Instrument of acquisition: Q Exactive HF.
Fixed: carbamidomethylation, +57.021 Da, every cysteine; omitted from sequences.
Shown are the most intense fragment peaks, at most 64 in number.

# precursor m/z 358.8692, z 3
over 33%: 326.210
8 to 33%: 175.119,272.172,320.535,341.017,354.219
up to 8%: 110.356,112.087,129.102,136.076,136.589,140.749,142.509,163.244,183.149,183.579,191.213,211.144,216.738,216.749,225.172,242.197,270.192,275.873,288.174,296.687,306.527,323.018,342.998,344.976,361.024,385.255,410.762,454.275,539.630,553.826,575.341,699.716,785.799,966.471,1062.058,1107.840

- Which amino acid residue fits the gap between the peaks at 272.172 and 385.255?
  Gap of 113.083 observed, consistent with residue mass 113.084 for leucine or isoleucine (L/I).

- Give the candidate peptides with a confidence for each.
  RLPS(+79.97)RLPR 99%

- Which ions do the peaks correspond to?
  175.119,y1
272.172,y2
136.589,y2^2
385.255,y3
270.192,b2
354.219,y6-H3PO4^2
410.762,y7-H3PO4^2
296.687,b5-H3PO4^2
242.197,a2
326.210,parent-H3PO4^3
183.149,int LP-CO
211.144,int LP
112.087,immonium R-NH3

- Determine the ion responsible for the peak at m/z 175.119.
  The m/z 175.119 peak is y1, meaning the last residue (R), charge 1+.

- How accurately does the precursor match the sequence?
  The theoretical m/z is 358.8692, which gives an error of -0.1 ppm.

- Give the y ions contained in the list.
  y1, y2 and y3.

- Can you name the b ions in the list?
  b2.